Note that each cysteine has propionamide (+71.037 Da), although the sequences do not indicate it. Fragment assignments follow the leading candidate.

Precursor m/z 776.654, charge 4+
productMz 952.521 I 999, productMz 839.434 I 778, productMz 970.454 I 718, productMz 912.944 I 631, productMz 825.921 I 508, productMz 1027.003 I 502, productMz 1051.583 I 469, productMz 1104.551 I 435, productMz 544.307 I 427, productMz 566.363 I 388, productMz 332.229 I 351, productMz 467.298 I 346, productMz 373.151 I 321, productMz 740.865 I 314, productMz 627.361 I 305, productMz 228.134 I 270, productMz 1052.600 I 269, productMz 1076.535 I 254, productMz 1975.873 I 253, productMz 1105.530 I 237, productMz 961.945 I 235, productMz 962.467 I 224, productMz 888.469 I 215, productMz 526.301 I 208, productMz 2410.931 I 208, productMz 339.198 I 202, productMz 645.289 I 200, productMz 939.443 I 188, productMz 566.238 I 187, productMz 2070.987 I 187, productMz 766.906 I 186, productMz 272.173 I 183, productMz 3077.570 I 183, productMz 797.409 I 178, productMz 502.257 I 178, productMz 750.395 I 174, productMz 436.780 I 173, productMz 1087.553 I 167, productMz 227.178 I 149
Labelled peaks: int. IN 228.134, y3 332.229, b3 373.151, y9(2+) 502.257, b10(2+) 526.301, y5 544.307, y13(2+) 740.865, b7-18 750.395, y14(2+) 797.409, y15(2+) 825.921, b8 839.434, y8 888.469, y16(2+) 912.944, b9 952.521, y17-17(2+) 961.945, y17(2+) 970.454, y18(2+) 1027.003, b10 1051.583, y19(2+) 1076.535, y10 1104.551
Best hit: GEWIKPGAIVIDCGINYVTDDTKPN[+0.9840]GKK (confidence 90%)
Modified residues: deamidation on N25 | Theoretical neutral mass: 3102.5696 Da | Matched intensity: 66% | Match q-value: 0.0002 | From protein: C-1-tetrahydrofolate synthase, cytoplasmic (MTHFD1, A4FUD0) | Protein's organism: Bos taurus | Observed mass: 3102.587 Da | Order taken from the database: G1-W3, I4-A8, N16-V18, D21-K23, P24-N25, G26-K28

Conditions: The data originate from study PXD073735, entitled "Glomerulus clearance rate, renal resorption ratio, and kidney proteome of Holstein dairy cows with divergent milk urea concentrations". The sample under study is from Bos taurus. Recorded for this sample: strain: German Holstein; material: kidney cortex and medulla; medium: total mixed ration, 15% crude protein. The sample was digested using trypsin. Instrument used: Q Exactive HF.